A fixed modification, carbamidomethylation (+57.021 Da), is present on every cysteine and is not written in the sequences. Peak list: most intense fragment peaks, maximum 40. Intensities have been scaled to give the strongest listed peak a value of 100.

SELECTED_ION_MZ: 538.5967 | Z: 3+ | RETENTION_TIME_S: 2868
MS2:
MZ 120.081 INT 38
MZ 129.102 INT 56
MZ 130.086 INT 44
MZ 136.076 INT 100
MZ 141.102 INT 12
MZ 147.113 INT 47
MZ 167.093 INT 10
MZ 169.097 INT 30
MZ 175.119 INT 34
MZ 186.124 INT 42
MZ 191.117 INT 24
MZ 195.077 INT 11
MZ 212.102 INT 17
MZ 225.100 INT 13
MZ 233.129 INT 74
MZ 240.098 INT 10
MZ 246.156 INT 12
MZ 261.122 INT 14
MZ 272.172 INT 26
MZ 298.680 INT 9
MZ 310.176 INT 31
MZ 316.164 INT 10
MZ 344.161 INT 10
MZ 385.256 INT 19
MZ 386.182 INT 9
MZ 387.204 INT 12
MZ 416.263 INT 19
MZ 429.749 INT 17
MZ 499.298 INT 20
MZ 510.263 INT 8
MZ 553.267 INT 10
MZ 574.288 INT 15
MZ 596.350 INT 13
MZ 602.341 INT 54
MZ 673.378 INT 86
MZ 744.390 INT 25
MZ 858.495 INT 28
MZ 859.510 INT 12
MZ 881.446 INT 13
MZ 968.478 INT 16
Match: PYTFHSHGITYYK
Match confidence: 0.99
Next best: -
Mods: none
Theoretical neutral mass: 1612.7674 Da
Precursor error: +0.5 ppm
Share of listed intensity explained: 49%
Cleavages seen: 8 of 12
Protein: Ceruloplasmin (CP, P00450)
Position in protein: 116-128
Species: Homo sapiens
Precursor neutral mass: 1612.768 Da
Order not fixed by the main ion series: P1-Y2, T3-F4, G8-I9, T10-Y11
Assigned peaks: imm Y = 136.076 | a2 = 233.129 | y1-H2O = 129.102 | y1 = 147.113 | y1-NH3 = 130.086 | imm F = 120.081 | y2 = 310.176 | y6 = 744.390 | y8 = 968.478 | y4 = 574.288 | b2 = 261.122 | y7 = 881.446 | internal HS = 225.100 | b3-H2O = 344.161 | y9++ = 553.267 | internal TFH = 386.182

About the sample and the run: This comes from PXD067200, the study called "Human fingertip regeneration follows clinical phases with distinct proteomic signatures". The sample material stems from Homo sapiens. Recorded for this sample: material: wound fluid; clinical group: fingertip amputation wound; treatment: silicone finger cap. Proteins were subjected to digestion with trypsin. Acquired on Q Exactive HF.